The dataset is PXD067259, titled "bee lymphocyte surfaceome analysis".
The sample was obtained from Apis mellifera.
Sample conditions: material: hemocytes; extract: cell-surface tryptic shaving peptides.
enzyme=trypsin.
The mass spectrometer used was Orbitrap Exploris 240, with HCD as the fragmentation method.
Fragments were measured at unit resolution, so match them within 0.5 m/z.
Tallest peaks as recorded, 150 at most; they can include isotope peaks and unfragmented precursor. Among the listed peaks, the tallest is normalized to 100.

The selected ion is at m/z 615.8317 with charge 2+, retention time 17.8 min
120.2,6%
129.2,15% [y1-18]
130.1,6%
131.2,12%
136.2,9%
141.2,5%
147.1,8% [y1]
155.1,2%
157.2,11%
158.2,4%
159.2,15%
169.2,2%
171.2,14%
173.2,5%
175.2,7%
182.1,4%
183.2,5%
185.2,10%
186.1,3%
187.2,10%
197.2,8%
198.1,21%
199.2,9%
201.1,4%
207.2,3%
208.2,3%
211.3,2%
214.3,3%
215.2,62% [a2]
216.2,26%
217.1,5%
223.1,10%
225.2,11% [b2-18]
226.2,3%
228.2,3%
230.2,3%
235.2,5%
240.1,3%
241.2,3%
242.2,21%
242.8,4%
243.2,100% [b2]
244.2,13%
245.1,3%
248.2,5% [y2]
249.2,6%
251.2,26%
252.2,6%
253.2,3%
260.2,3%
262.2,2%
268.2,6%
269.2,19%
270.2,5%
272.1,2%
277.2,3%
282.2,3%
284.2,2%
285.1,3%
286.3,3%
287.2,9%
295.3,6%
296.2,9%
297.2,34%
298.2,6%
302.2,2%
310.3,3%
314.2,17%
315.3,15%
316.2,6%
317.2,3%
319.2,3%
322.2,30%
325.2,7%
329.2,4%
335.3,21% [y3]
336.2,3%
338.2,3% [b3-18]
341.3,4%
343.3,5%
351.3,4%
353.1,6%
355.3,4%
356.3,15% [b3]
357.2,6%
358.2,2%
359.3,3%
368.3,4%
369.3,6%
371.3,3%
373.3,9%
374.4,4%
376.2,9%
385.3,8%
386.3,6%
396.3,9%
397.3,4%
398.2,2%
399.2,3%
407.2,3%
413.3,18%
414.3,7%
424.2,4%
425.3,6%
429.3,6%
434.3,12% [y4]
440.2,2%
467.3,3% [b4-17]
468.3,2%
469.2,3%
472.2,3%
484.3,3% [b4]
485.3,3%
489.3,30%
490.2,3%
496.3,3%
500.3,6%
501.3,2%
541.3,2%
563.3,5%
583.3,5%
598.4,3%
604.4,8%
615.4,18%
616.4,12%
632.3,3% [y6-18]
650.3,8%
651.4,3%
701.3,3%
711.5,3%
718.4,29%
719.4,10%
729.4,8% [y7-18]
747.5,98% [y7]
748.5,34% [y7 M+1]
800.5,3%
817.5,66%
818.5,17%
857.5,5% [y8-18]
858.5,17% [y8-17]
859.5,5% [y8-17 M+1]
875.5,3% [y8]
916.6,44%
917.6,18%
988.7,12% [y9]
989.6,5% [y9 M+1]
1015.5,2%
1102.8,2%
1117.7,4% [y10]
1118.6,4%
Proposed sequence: IELQPSEVSTK (0.99)
Modified residues: none
Chemical formula: C53H91N13O20
Calculated monoisotopic mass: 1229.6503 Da
Explained intensity: 31%
Backbone bonds with an ion: 8 of 10
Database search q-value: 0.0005
Source protein: Enolase-phosphatase E1 (LOC411809, A0A7M7L4F2)
Location: 364-374